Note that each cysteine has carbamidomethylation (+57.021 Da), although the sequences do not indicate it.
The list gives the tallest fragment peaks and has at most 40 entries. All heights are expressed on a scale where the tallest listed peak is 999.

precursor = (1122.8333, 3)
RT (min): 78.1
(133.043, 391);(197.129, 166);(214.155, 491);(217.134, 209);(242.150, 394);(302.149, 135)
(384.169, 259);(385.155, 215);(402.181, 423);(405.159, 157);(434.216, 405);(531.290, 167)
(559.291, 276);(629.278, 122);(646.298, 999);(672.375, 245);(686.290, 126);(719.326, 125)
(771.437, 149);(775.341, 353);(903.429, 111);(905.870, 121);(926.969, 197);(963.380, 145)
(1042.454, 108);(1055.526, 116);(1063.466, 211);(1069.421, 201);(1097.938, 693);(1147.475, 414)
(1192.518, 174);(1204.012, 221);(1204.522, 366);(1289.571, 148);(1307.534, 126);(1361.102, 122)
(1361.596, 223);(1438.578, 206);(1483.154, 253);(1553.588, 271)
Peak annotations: y3 (434.216), y6 (775.341), y7 (903.429), y8 (1063.466), y9 (1192.518), y10 (1307.534), y11 (1438.578), y12 (1553.588), y15^2 (905.870), y16^2 (963.380), y18^2 (1069.421), y19^2 (1097.938), y20^2 (1147.475), y21^2 (1204.012), y27^2 (1483.154), y28^3 (1042.454), b2 (242.150), b3 (402.181), b5 (646.298), b25^2 (1361.102), b3-H2O (384.169), b3-NH3 (385.155), b5-NH3 (629.278), b6-NH3 (686.290), b10-H2O (1055.526), a2 (214.155), int PFG (302.149), int CPF (405.159), int PFGSGI (559.291), C(cam) immonium (133.043), y21^2 13C (1204.522), b25^2 13C (1361.596)
Plausible peptides:
#1 QICPFGSGIIVGPDDSAVDMDECKEPDVCR (99%)
PTMs: only the fixed ones | Molecular formula: C139H220N38O51S4 | Matched intensity: 86% | Source protein: Fibrillin-1 (Fbn1, Q61554) | Organism: Mus musculus | Precursor neutral mass: 3365.478 Da | Order taken from the database: Q1-I2, P4-F5, G6-I9, P13-D14, S16-V18, P26-D27, V28-R30

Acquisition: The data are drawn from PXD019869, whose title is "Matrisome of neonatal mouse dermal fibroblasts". The sample is from Mus musculus. Sample conditions: material: extracellular matrix deposited by neonatal dermal fibroblasts; genotype: wild type; extract: decellularized matrix, urea solubilized, deglycosylated, Lys-C/trypsin digest. The protease used was trypsin. Mass spectrometer: LTQ Orbitrap Velos.